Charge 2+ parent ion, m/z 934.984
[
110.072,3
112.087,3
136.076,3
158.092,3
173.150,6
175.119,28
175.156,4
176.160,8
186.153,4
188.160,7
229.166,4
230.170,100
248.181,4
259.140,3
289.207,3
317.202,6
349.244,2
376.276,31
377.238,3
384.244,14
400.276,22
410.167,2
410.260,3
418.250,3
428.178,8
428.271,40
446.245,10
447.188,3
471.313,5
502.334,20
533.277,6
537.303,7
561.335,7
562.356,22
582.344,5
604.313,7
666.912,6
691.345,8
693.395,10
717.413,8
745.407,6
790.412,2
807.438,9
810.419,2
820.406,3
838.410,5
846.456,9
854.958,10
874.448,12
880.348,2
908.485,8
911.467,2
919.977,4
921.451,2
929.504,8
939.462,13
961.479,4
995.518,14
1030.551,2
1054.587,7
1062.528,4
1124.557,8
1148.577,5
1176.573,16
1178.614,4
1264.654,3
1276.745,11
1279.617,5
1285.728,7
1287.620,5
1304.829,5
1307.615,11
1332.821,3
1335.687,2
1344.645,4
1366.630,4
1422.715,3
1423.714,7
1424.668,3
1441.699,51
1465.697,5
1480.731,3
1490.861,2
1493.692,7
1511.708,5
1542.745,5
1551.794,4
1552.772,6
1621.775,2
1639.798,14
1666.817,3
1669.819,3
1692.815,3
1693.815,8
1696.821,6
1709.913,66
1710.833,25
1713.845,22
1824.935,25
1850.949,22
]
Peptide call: [TMT6plex]-PTPGYESTNMWK[TMT6plex]
Match probability: 0.99
Lower-ranked matches: none close
Modifications: a TMT 6/10/11-plex tag on the N-terminus and a TMT 6/10/11-plex tag on K12 | Elemental formula: C79[13C]8H131N17[15N]2O24S | Share of listed intensity explained: 46% | Bonds covered: 11 of 11 | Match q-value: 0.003 | Measured neutral mass: 1867.953 Da
Annotated peaks:
immonium Y: 136.08
tag ion: 230.17
y1: 376.28
a2: 400.28
b2-H2O: 410.26
b2: 428.27
int PGYE: 447.19
y2: 562.36
b4: 582.34
y3: 693.40
a5: 717.41
b5: 745.41
y4-NH3: 790.41
y4: 807.44
a6: 846.46
b6: 874.45
y5: 908.49
b7: 961.48
y6: 995.52
b8: 1062.53
y7: 1124.56
a9: 1148.58
b9: 1176.57
a10: 1279.62
y8: 1287.62
b10: 1307.62
y9: 1344.65
y10-NH3: 1424.67
y10: 1441.70
a11: 1465.70
b11: 1493.69
y11: 1542.75

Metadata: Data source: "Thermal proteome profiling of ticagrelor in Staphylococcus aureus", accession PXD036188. Sample species: Staphylococcus aureus. Conditions of this sample: tmt mix: ticagrelor doses and temperatures (2D thermal proteome profiling). Proteolysis was carried out with trypsin. These spectra were measured on Q Exactive.